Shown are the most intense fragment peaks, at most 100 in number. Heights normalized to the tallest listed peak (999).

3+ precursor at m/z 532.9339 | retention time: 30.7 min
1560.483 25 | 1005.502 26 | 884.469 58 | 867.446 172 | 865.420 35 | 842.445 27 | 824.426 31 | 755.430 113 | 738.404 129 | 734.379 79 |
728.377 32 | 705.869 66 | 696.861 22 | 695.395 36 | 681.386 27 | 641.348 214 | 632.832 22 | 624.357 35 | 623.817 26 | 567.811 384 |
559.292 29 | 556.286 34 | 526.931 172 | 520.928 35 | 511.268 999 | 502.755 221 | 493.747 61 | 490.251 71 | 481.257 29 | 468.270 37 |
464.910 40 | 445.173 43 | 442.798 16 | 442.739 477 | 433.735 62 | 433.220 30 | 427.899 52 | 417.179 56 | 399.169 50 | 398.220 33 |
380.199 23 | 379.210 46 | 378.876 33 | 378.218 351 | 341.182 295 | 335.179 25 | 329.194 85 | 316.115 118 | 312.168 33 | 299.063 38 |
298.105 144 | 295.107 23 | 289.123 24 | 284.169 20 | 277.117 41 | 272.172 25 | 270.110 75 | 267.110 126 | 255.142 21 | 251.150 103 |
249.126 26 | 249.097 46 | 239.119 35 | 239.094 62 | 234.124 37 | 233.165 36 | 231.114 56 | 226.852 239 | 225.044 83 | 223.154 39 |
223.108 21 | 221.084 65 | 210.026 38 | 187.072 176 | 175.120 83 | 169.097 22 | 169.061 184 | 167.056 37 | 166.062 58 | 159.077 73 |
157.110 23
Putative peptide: EGEFLHEGGGVRGPR (very strong)
Calculated mass: 1595.7805 Da
Error: -0.4 ppm
Share of listed intensity explained: 72%
Bonds covered: 10 of 14
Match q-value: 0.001
From protein: Fibrinogen alpha chain (FGA, A0A3Q2HTG2)
Protein positions: 21-35
Cleavage: one end was not made by the enzyme
Matched peaks: 157.11 y1-H2O | 159.08 a2 | 169.06 b2-H2O | 175.12 y1 | 187.07 b2 | 223.15 int. LH-CO | 249.10 int. HE-H2O | 249.13 int. EF-CO | 251.15 int. LH | 255.14 y2-NH3 | 267.11 int. HE | 272.17 y2 | 277.12 int. EF | 284.17 y5-NH3^2+ | 298.11 b3-H2O | 312.17 y3-NH3 | 316.12 b3 | 329.19 y3 | 378.22 y8^2+ | 398.22 int. FLH | 427.90 y12^3+ | 433.74 y9-H2O^2+ | 442.74 y9^2+ | 445.17 b4-H2O | 468.27 y4-NH3 | 502.76 y10-NH3^2+ | 511.27 y10^2+ | 526.93 parent-H2O^3+ | 559.29 y11-NH3^2+ | 567.81 y11^2+ | 624.36 y6-NH3 | 632.83 y12-NH3^2+ | 641.35 y12^2+ | 681.39 y7-NH3 | 696.86 y13-H2O^2+ | 705.87 y13^2+ | 734.38 y14^2+ | 738.40 y8-NH3 | 755.43 y8 | 867.45 y9-NH3 | 884.47 y9

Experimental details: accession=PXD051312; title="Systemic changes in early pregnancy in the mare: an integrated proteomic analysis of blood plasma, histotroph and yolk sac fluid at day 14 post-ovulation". Species: Equus caballus. Recorded for this sample: health: non-pregnant; time: day 14 post-ovulation. Proteolytic enzyme: trypsin. Fragmented by HCD.